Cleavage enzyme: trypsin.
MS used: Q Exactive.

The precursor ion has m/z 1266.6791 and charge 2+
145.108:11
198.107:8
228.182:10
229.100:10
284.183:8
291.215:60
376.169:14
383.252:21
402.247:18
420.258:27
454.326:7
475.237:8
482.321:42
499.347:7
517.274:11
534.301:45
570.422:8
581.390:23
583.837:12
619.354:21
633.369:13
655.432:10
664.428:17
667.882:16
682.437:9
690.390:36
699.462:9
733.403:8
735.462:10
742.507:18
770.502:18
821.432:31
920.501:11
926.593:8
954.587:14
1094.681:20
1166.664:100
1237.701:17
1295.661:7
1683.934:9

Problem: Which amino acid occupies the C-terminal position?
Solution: Lysine, symbol K.

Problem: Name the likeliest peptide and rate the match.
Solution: (+144.10)-RVVVTAPSPDAPMFVMGVNEK(+144.10) (confidence 0.99)

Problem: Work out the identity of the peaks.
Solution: 145.108 -> tag ion | 229.100 -> int PM | 291.215 -> y1 | 376.169 -> int PMF | 383.252 -> b2-NH3 | 402.247 -> y2-H2O | 420.258 -> y2 | 475.237 -> int PMFV | 482.321 -> b3-NH3 | 499.347 -> b3 | 517.274 -> y3-NH3 | 534.301 -> y3 | 581.390 -> b4-NH3 | 583.837 -> b10++ | 619.354 -> b11++ | 633.369 -> y4 | 667.882 -> b12++ | 682.437 -> b5-NH3 | 690.390 -> y5 | 699.462 -> b5 | 733.403 -> b13++ | 742.507 -> a6 | 770.502 -> b6 | 821.432 -> y6 | 920.501 -> y7 | 926.593 -> a8 | 954.587 -> b8 | 1166.664 -> b10 | 1237.701 -> b11 | 1295.661 -> y10

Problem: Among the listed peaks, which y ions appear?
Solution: y1, y2, y3, y4, y5, y6, y7 and y10.

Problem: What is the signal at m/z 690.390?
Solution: The m/z 690.390 peak is y5, meaning the last 5 residues (GVNEK), charge 1+.

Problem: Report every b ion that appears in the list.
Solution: b3, b5, b6, b8, b10, b11, b12 and b13.